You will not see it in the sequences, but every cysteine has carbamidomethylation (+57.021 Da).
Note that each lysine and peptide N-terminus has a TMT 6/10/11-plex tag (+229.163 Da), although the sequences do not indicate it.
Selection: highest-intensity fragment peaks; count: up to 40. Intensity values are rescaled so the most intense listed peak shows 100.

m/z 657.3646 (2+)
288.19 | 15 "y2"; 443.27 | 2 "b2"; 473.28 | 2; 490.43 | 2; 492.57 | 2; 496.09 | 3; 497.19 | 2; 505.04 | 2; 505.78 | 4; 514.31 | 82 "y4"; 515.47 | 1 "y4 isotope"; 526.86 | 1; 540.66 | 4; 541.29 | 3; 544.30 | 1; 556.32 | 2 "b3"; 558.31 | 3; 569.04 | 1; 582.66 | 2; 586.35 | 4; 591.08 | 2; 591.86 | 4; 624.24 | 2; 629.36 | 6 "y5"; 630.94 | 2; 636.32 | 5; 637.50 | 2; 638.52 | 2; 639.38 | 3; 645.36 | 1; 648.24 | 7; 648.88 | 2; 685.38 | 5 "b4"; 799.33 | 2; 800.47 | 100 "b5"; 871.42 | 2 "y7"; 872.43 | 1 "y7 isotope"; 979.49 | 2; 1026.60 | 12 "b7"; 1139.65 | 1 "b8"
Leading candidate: NVLEDPELR
Estimated confidence: 0.99
Runners-up: none
Mods: only the fixed ones; Elemental formula: C54[13C]4H97N14[15N]O19; Calculated monoisotopic mass: 1312.7190 Da; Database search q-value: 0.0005; Measured neutral mass: 1312.715 Da; Specificity: one end was not made by the enzyme; Order taken from the database: N1-V2, P6-E7

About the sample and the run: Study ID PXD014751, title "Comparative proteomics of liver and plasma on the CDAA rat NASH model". Biological source: Rattus norvegicus. Recorded for this sample: strain: Han Wistar (RjHan:WI); time: 12 weeks on diet; diet: CDAA and CSAA animals mixed in one TMT plex. Protease for the digest: trypsin. Instrument and fragmentation method: Orbitrap Fusion Lumos, CID. Fragments were measured at unit resolution, so match them within 0.5 m/z.